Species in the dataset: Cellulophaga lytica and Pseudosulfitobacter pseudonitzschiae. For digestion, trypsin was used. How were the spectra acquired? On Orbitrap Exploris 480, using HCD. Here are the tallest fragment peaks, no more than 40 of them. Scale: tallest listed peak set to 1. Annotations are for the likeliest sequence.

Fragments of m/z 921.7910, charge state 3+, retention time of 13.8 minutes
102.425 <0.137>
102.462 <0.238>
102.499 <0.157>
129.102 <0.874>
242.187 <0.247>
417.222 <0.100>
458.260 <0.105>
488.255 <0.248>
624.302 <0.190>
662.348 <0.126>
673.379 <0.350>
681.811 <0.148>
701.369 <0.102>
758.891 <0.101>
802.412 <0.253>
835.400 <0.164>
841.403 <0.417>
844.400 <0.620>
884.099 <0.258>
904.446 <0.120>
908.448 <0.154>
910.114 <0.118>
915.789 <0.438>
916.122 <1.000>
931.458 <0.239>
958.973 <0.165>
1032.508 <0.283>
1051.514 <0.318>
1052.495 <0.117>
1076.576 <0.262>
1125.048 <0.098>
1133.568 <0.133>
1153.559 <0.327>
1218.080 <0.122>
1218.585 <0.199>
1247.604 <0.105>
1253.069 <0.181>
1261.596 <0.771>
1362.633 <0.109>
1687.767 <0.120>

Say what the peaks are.
- 417.222: y3
- 488.255: y4
- 673.379: y6
- 802.412: y7
- 931.458: y8
- 1032.508: y9
- 1133.568: y10
- 1247.604: y11
- 624.302: y11^2+
- 1362.633: y12
- 681.811: y12^2+
- 1687.767: y15
- 844.400: y15^2+
- 908.448: y16^2+
- 958.973: y17^2+
- 1051.514: y19^2+
- 1125.048: y20^2+
- 1153.559: y21^2+
- 1218.080: y22^2+
- 1261.596: y23^2+
- 841.403: y23^3+
- 884.099: y24^3+
- 242.187: b2
- 458.260: b4
- 662.348: b6
- 1076.576: b10
- 701.369: b13^2+
- 758.891: b14^2+
- 835.400: y15-18^2+
- 1253.069: y23-17^2+
- 915.789: p-18^3+
- 916.122: p-17^3+
- 1218.585: y22^2+ 13C

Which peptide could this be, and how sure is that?
LKSEGFGQTKPLDDNTTEEGKAQNR (almost certain, 99%)